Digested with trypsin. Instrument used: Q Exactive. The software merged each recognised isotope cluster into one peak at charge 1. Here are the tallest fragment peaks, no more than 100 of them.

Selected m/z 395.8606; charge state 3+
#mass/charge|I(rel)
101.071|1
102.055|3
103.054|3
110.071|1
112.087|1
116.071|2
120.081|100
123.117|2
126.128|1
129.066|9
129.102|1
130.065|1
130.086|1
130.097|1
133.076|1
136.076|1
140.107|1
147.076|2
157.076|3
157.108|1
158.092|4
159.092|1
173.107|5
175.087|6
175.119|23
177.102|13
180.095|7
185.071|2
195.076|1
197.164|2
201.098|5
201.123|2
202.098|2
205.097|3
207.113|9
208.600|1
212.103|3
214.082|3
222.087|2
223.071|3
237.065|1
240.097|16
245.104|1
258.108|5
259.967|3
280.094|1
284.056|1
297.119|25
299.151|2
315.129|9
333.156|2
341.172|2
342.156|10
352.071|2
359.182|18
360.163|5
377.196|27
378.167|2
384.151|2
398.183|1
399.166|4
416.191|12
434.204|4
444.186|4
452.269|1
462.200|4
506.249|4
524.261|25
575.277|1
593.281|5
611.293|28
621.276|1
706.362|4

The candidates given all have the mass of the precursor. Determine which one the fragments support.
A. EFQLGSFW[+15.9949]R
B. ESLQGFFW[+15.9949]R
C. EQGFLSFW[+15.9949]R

C (EQGFLSFW[+15.9949]R). Number of matched b and y ions: 5 for A, 3 for B and 8 for C.

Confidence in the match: 0.90
Matched peaks: 101.071 -> immonium Q | 102.055 -> a_1 | 112.087 -> immonium R-NH3 | 120.081 -> immonium F | 157.108 -> y_1-H2O | 158.092 -> y_1-NH3 | 159.092 -> immonium W | 175.119 -> y_1 | 177.102 -> GF-CO internal | 201.123 -> LS internal | 205.097 -> GF internal | 240.097 -> b_2-H2O | 258.108 -> b_2 | 297.119 -> b_3-H2O | 315.129 -> b_3 | 333.156 -> QGF internal | 359.182 -> y_2-H2O | 360.163 -> y_2-NH3 | 377.196 -> y_2 | 434.204 -> a_4 | 444.186 -> b_4-H2O | 462.200 -> b_4 | 506.249 -> y_3-H2O | 524.261 -> y_3 | 575.277 -> b_5 | 593.281 -> y_4-H2O | 611.293 -> y_4 | 706.362 -> y_5-H2O